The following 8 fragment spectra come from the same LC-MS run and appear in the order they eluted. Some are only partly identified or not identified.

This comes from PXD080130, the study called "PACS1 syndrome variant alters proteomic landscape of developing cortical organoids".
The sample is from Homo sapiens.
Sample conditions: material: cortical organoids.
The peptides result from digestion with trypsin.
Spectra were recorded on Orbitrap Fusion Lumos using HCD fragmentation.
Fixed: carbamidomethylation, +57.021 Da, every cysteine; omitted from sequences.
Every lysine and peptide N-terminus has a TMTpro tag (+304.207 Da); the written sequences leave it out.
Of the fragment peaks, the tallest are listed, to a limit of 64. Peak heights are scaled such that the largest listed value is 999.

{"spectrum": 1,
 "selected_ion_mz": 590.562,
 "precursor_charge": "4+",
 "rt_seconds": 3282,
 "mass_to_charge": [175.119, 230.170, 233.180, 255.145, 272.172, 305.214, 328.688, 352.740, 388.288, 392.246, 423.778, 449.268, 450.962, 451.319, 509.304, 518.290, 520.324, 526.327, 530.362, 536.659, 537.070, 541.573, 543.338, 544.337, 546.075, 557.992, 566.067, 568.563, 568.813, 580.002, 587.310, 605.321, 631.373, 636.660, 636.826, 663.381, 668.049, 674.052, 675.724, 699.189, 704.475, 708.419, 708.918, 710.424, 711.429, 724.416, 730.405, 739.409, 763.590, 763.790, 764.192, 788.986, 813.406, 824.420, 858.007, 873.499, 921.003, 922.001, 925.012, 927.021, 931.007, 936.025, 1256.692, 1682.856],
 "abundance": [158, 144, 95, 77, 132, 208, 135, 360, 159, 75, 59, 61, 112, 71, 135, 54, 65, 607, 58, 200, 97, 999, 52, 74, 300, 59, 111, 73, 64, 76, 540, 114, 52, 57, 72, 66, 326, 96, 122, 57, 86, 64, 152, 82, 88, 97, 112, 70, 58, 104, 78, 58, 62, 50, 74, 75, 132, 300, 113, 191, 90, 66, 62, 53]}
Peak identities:
175.12  y1+
255.15  y2-NH3+
272.17  y2+
305.21  cleaved tag
352.74  y3++
392.25  b1+
449.27  b2+
450.96  y6+++
518.29  b3-H3PO4+
526.33  y8+++
566.07  precursor-H3PO4++++
704.48  y3+
788.99  y8++
873.50  internal PEVKD
Sequence: SGS[Phospho]S[Phospho]PEVKDKPR (0.99)
Mods: phosphorylation on S3 and phosphorylation on S4; Formula: C77[13C]21H168N20[15N]6O35P2; Monoisotopic mass: 2358.2167 Da; Protein: Serine/arginine repetitive matrix protein 2 (SRRM2, Q9UQ35); Location: 1598-1609; Neutral mass: 2358.219 Da

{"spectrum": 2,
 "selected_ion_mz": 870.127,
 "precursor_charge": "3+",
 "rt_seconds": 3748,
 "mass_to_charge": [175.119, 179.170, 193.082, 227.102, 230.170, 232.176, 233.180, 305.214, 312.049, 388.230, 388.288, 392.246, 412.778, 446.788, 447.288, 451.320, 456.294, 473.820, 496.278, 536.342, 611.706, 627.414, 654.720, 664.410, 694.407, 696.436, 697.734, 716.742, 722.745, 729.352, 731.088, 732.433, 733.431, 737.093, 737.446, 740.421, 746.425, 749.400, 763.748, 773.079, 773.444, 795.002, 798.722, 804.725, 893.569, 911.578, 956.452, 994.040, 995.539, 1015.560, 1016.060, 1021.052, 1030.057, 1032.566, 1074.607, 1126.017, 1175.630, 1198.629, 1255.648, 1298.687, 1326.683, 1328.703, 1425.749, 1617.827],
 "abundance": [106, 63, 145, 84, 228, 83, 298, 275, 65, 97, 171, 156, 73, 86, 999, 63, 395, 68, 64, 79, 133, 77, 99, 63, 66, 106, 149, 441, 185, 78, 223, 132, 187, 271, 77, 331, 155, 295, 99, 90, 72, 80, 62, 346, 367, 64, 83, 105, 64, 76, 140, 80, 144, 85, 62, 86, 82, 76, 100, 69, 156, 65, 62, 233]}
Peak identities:
193.08  y2+
305.21  cleaved tag
392.25  b1+
412.78  b2++
447.29  b3-H3PO4++
496.28  b3++
627.41  internal PPK
893.57  b3-H3PO4+
1074.61  b12-H3PO4++
1617.83  y13+
Sequence: SKS[Phospho]PPKSPEEEGAVSS (0.75) or SKSPPKS[Phospho]PEEEGAVSS (0.15)
Protein: Serine/arginine-rich splicing factor 2 (SRSF2, Q01130); Location: 206-221; Neutral mass: 2607.359 Da

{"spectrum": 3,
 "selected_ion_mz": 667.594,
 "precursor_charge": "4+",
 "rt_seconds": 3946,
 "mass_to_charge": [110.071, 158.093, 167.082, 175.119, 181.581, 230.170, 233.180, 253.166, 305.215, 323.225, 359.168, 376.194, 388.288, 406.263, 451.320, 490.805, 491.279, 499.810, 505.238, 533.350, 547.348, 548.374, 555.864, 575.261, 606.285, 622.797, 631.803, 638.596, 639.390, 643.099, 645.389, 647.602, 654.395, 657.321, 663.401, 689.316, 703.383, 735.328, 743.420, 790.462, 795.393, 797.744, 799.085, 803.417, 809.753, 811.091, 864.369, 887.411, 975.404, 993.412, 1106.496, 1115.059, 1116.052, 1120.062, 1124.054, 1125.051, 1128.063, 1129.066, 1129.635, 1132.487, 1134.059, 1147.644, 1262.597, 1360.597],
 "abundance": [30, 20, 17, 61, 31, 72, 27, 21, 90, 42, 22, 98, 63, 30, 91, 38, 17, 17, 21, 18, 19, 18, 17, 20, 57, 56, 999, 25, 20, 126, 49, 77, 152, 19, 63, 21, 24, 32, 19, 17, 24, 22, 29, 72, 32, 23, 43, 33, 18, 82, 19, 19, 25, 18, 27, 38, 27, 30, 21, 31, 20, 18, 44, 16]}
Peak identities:
158.09  y1-NH3+
175.12  y1+
305.22  cleaved tag
359.17  y4-NH3+
376.19  y4+
490.81  b4-H3PO4++
505.24  y5+
547.35  b5-H3PO4++
575.26  y10++
606.29  y6+
622.80  y11-H2O++
631.80  y11++
643.10  precursor-H3PO4++++
654.40  b7-H3PO4++
689.32  y12++
703.38  b7++
735.33  y7+
795.39  y14++
864.37  y8+
975.40  y9-H2O+
993.41  y9+
1132.49  y10-NH3+
1262.60  y11+
1360.60  y12-NH3+
Sequence: KSSS[Phospho]LVDIREEETEGGSR (0.40) or KS[Phospho]SSLVDIREEETEGGSR (0.35) or KSS[Phospho]SLVDIREEETEGGSR (0.25)
Protein: Alsin (ALS2, Q96Q42); Location: 463-480; Neutral mass: 2666.347 Da

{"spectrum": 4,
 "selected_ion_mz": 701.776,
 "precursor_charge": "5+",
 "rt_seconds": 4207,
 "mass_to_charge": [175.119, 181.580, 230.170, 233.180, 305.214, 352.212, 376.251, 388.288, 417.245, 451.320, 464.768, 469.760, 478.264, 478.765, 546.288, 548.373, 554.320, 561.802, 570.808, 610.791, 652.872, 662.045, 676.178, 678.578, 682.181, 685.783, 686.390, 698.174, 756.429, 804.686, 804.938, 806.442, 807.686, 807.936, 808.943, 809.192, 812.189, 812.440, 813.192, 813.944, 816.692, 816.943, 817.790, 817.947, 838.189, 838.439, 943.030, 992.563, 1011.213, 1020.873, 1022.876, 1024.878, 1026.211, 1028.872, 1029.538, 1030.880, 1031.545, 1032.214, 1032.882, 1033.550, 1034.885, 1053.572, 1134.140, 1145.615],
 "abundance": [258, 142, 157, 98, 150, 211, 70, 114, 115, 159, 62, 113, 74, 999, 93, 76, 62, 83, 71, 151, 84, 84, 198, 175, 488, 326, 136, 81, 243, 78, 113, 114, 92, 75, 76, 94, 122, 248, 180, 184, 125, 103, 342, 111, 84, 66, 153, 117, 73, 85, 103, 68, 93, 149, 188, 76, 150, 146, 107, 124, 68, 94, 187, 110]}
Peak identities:
175.12  y1+
305.21  cleaved tag
352.21  b5++
376.25  b1+
417.25  y3+
478.77  b8-H3PO4++
546.29  y4+
554.32  y6++
570.81  b10-H3PO4++
610.79  b10-H2O++
662.05  y11+++
682.18  precursor-H3PO4^5
686.39  b5-NH3+
698.17  precursor-H2O^5
756.43  y14+++
817.79  y16+++
943.03  y10++
992.56  y11++
1053.57  b9-H3PO4+
1134.14  y14++
Sequence: AGGGRPSS[Phospho]PSPSVVSEKEKEELER (0.85) or AGGGRPS[Phospho]SPSPSVVSEKEKEELER (0.10)
Mods: phosphorylation on S8; Formula: C128[13C]21H250N35[15N]6O52P; Monoisotopic mass: 3503.8443 Da; Protein: Calcium-dependent secretion activator 1 (CADPS, Q9ULU8); Location: 84-107; Neutral mass: 3503.844 Da

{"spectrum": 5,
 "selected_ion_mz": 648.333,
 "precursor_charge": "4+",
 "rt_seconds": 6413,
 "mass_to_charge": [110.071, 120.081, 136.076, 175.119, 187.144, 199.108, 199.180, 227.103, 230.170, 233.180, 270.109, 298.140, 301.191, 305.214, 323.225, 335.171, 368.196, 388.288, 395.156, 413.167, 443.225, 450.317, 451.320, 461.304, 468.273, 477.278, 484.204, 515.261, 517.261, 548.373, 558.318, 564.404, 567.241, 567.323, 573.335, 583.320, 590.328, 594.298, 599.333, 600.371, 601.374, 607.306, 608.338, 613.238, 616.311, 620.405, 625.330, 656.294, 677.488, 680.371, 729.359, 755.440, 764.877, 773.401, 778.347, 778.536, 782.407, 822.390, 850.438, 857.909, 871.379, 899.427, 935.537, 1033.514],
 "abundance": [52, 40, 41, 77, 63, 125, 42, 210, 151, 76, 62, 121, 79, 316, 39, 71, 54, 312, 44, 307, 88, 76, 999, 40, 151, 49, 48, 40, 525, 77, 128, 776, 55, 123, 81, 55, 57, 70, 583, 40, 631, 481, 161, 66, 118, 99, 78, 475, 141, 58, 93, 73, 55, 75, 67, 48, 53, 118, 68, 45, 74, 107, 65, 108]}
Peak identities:
199.11  internal PT
227.10  internal PE
298.14  internal PEA
301.19  b3-H3PO4++
305.21  cleaved tag
413.17  internal PEAD
451.32  y1+
484.20  internal PEADA
517.26  b7-H3PO4++
564.40  y2+
601.37  b3-H3PO4+
616.31  b9-H3PO4++
656.29  b9-H2O++
677.49  y3+
729.36  b11-H3PO4++
764.88  b12-H3PO4++
778.35  b11++
778.54  y4+
822.39  b13-H3PO4++
857.91  b14-H3PO4++
871.38  b13++
1033.51  b7-H3PO4+
Sequence: RAS[Phospho]PPGT[Phospho]PTPEADATLLK (0.90) or RAS[Phospho]PPGTPT[Phospho]PEADATLLK (0.10)
Mods: phosphorylation on S3 and phosphorylation on T7; Formula: C95[13C]14H184N24[15N]4O39P2; Monoisotopic mass: 2589.3102 Da; Protein: GTP-binding protein REM 2 (REM2, Q8IYK8); Location: 25-42; Neutral mass: 2589.303 Da

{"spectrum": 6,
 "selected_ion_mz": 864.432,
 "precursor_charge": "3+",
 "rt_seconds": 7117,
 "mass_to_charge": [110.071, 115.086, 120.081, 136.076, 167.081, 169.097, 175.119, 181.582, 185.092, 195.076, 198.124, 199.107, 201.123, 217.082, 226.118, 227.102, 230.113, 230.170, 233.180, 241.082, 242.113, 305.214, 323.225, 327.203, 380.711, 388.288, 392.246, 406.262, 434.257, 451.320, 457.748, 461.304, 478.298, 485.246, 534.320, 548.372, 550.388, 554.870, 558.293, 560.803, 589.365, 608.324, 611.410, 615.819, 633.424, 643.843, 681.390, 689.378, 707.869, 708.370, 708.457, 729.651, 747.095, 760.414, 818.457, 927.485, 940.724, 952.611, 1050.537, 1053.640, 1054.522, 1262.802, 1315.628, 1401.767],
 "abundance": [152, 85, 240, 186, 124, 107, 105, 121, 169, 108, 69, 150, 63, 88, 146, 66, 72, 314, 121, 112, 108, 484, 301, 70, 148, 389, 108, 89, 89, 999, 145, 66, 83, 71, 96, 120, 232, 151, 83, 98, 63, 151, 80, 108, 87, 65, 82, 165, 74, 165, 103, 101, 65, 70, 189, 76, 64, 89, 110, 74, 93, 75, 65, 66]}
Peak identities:
120.08  immonium F
136.08  immonium Y
305.21  cleaved tag
406.26  a1+
434.26  b1+
451.32  y1+
550.39  y2+
608.32  b3+
708.46  y4+
818.46  b5+
1050.54  b7-H3PO4+
Sequence: ESSPLYS[Phospho]PTFSDSTSAVK (0.65) or ESSPLYSPTFSDS[Phospho]TSAVK (0.05) or ESSPLYSPTFS[Phospho]DSTSAVK (0.05) or another sequence or form (0.25)
Neutral mass: 2590.274 Da

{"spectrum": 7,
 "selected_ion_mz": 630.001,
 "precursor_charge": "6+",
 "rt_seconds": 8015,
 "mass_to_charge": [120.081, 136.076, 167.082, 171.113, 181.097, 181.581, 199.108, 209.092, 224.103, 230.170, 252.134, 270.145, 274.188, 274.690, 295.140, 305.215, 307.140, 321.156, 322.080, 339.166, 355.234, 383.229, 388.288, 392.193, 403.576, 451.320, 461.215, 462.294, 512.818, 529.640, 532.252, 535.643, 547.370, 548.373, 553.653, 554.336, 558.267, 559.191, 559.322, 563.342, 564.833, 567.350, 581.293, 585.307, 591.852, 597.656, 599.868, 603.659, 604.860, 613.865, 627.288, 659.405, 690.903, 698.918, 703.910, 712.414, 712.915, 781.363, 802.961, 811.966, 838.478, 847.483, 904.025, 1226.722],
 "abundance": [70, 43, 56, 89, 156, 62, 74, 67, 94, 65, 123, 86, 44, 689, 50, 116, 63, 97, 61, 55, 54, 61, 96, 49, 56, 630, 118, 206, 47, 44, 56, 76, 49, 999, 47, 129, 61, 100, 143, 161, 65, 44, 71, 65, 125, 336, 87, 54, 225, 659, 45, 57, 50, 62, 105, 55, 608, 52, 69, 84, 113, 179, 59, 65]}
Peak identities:
171.11  internal TP-CO
181.10  internal TP-H2O
199.11  internal TP
252.13  internal PPG
270.15  internal PTA
274.69  y2++
305.22  cleaved tag
322.08  internal PGS[Phospho]
339.17  internal PPGS
383.23  internal PTAI
451.32  y1+
462.29  b3++
512.82  b4++
548.37  y2+
554.34  b5-H2O++
563.34  b5++
564.83  y8++
567.35  internal PTAILA
581.29  internal PPGSLE
604.86  b6-H2O++
613.87  b6++
659.41  y3-H2O+
703.91  b8-H2O++
712.92  b8++
802.96  b10-H2O++
811.97  b10++
838.48  b11-H2O++
847.48  b11++
904.03  b12++
1226.72  b6+
Sequence: KADTTTPTPTAILAPGS[Phospho]PAS[Phospho]PPGSLEPK (0.80) or another sequence or form (0.20)
Neutral mass: 3773.962 Da

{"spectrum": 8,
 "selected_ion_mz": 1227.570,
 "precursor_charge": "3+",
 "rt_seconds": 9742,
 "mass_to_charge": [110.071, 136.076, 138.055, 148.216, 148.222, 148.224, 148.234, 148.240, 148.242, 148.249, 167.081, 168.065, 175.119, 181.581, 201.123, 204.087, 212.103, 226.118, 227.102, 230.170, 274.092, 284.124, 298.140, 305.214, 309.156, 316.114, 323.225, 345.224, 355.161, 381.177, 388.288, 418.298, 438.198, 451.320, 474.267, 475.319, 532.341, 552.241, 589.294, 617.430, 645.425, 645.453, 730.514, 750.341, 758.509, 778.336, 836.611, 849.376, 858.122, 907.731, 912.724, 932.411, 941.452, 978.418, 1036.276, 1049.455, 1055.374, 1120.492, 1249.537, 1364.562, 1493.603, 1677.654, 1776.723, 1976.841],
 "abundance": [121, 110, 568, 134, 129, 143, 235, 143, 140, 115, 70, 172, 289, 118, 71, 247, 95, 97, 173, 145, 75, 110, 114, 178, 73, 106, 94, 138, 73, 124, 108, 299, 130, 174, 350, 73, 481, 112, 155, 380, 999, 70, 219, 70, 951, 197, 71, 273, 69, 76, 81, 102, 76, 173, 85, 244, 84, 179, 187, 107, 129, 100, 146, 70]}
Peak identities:
175.12  y1+
201.12  internal TV
212.10  internal PGG
227.10  internal PE
284.12  internal GPE
298.14  internal PEA
305.21  cleaved tag
309.16  internal PPGG
316.11  internal DEA
345.22  y3+
355.16  internal GPEA
418.30  b1+
438.20  internal PPGGE
474.27  y4+
475.32  b2+
532.34  b3+
552.24  y10-NH3++
589.29  y5+
617.43  a4+
645.43  b4+
730.51  a5+
758.51  b5+
849.38  y7+
978.42  y8+
1049.46  y9+
1120.49  y10+
1249.54  y11+
1364.56  y12+
1493.60  y13+
1677.65  y15-H3PO4+
1776.72  y16-H3PO4+
1976.84  y18-H3PO4+
Sequence: LGGLLPPGGEGGPEATVVS[Phospho]DEDEAAEMEDEAVR (0.95)
Mods: phosphorylation on S19; Formula: C145[13C]7H244N37[15N]2O62PS; Monoisotopic mass: 3679.6773 Da; Protein: 1-phosphatidylinositol 4,5-bisphosphate phosphodiesterase delta-1 (PLCD1, P51178); Location: 442-474; Neutral mass: 3679.688 Da